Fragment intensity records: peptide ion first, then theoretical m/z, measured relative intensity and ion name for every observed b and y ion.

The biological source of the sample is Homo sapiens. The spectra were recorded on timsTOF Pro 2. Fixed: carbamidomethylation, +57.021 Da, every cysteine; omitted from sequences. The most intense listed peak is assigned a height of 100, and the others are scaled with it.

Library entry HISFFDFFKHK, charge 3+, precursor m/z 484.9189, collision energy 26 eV
559.3351	55	y4
632.3191	47	b5
658.3453	90	y10 2+
706.4035	100	y5
747.3461	85	b6
821.4304	98	y6
968.4988	54	y7

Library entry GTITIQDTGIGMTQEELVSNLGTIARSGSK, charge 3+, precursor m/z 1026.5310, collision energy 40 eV
373.2082	100	b4
486.2922	49	b5
495.2906	95	y10 2+
605.3365	71	y6
614.3508	61	b6
701.9042	54	y14 2+
729.3777	88	b7
830.4254	47	b8
887.4469	65	b9
1000.5309	48	b10
1011.0202	63	y19 2+
1039.5310	85	y20 2+
1096.0730	45	y21 2+
1124.5837	36	y22 2+
1175.1075	36	y23 2+
1232.6211	94	y24 2+
1296.6503	71	y25 2+
1353.1924	27	y26 2+
1403.7162	53	y27 2+

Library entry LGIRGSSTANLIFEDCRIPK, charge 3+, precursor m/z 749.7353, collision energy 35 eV
459.2291	97	y7 2+
479.2592	80	b10 2+
535.8013	7	b11 2+
671.3835	54	b7
832.4272	100	y14 2+
843.4683	48	b9
917.4509	36	y7
957.5112	51	b10
1002.5202	76	b18 2+
1064.5193	33	y8
1070.5953	75	b11
1177.6034	47	y9

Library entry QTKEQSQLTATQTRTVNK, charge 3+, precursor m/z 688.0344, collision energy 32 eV
558.2882	100	b10 2+
615.3097	80	b5
718.4206	65	y6
830.4003	58	b7
846.4792	59	y7
852.9474	92	y15 2+
916.9949	51	y16 2+
947.5269	45	y8
1119.6117	50	y10
1232.6957	51	y11

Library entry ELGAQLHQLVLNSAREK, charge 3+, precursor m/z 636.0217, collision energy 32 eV
243.1339	22	b2
252.1505	18	y4 2+
300.1554	30	b3
371.1925	15	b4
375.2007	19	b7 2+
409.2299	23	y7 2+
432.2565	26	y3
439.2299	26	b8 2+
458.7642	35	y8 2+
495.7720	24	b9 2+
503.2936	21	y4
579.3355	14	y10 2+
590.3256	14	y5
612.3351	16	b6
647.8649	24	y11 2+
658.8697	33	b12 2+
704.3686	50	y6
704.4070	30	y12 2+
749.3940	16	b7
768.4363	32	y13 2+
803.9548	19	y14 2+
817.4526	29	y7
832.4656	100	y15 2+
877.4526	19	b8
880.4761	19	b16 2+
889.0076	19	y16 2+
916.5211	24	y8
990.5367	16	b9
1029.6051	12	y9
1089.6051	13	b10
1157.6637	9	y10
1407.8066	6	y12